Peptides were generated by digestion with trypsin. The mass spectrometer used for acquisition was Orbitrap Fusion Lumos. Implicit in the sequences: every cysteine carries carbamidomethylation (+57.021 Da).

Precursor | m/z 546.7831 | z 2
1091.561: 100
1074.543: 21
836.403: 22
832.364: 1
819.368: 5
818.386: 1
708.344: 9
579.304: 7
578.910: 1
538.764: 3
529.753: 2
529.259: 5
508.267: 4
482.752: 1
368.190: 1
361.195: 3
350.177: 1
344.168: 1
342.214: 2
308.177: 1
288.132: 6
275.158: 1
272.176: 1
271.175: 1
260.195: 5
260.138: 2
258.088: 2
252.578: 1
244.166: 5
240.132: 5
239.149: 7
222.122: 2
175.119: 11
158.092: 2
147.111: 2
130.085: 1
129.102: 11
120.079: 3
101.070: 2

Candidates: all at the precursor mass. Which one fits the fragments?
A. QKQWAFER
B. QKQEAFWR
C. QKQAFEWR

Answer: B

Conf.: 0.99
Matched peaks:
ion	m/z
a1	101.070
immonium F	120.079
y1-NH3	158.092
y1	175.119
b2-H2O	239.149
b2-NH3	240.132
y2-NH3	344.168
y2	361.195
b3-NH3	368.190
y7++	482.752
y3	508.267
y4	579.304
y5	708.344
y6-H2O	818.386
y6-NH3	819.368
y6	836.403